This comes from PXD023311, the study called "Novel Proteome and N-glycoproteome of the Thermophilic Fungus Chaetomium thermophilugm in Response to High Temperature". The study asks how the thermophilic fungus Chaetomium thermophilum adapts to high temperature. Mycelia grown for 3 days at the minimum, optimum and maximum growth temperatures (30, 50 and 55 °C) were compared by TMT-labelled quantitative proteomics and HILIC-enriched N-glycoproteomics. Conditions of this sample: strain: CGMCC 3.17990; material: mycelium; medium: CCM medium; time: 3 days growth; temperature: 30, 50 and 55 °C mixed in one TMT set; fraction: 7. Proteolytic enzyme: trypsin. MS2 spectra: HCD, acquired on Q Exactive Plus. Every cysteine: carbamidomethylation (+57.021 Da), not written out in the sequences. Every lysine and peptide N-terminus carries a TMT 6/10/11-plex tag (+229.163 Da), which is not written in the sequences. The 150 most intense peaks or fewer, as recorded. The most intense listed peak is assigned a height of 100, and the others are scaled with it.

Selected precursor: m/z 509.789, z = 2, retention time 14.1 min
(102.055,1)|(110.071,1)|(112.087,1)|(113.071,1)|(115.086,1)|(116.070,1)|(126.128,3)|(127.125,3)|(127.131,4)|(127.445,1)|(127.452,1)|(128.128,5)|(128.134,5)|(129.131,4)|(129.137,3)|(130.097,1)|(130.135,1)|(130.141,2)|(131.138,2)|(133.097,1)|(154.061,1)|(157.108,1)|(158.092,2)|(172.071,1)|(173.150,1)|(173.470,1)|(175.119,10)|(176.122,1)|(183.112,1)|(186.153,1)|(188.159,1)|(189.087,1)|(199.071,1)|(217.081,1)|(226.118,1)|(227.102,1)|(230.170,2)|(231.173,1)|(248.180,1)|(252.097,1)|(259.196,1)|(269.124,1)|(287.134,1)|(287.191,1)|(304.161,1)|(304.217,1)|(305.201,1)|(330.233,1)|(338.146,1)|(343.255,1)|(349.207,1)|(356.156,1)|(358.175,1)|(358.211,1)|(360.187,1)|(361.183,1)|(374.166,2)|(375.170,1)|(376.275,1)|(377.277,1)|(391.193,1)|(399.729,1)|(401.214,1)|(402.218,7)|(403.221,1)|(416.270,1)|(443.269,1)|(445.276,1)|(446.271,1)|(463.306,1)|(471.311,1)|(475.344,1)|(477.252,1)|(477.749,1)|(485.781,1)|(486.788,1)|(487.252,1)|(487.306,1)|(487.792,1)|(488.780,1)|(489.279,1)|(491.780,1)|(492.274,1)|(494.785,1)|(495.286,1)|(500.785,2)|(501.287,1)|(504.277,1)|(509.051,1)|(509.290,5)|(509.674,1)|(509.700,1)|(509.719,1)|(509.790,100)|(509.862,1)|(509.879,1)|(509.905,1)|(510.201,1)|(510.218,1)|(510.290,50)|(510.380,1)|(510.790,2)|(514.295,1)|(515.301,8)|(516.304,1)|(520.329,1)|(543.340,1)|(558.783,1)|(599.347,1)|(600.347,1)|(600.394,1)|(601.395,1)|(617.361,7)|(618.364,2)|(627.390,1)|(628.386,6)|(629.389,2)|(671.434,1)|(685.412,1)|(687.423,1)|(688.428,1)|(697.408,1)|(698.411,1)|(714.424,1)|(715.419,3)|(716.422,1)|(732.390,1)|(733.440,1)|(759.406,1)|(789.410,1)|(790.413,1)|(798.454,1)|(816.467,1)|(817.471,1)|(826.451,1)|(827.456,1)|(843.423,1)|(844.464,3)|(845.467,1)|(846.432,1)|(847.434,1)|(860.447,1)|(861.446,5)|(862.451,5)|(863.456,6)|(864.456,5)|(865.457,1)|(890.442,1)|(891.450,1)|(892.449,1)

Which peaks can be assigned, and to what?
y1 +R 175.119
y2 +E 304.161
y3 +S 391.193
y4 +I 504.277
y5 +L 617.361
y6 +D 732.390
b1 +G 287.191
b2 +D 402.218
b3 +L 515.301
b4 +I 628.386
b5 +S 715.419
b6 +E 844.464
y1-H2O 157.108
y1-NH3 158.092
y2-NH3 287.134
y3-NH3 374.166
y4-NH3 487.252
y5-H2O 599.347
b5-H2O 697.408
b6-H2O 826.451
a1 259.196
a3 487.306
a4 600.394
a5 687.423
a6 816.467
precursor-H2O²⁺ 500.785
precursor²⁺ 509.790
int(SE-CO) 189.087
int(SE-H2O) 199.071
int(SE) 217.081
imm E 102.055
imm R-NH3 112.087
cleaved tag 230.170
tag reporter 126.128
tag reporter 127.125
tag reporter 127.131
tag reporter 128.128
tag reporter 128.134
tag reporter 129.131
tag reporter 129.137
tag reporter 130.135
tag reporter 130.141
tag reporter 131.138
y1 iso1 176.122
cleaved tag iso1 231.173
y3-NH3 iso1 375.170
b2 iso1 403.221
precursor-H2O²⁺ iso1 501.287
b3 iso1 516.304
a4 iso1 601.395
y5 iso1 618.364
b4 iso1 629.389
a5 iso1 688.428
b5-H2O iso1 698.411
b5 iso1 716.422
a6 iso1 817.471
b6-H2O iso1 827.456
b6 iso1 845.467

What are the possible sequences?
GDLISER
Probability correct: 99%

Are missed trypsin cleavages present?
Missed sites: 0.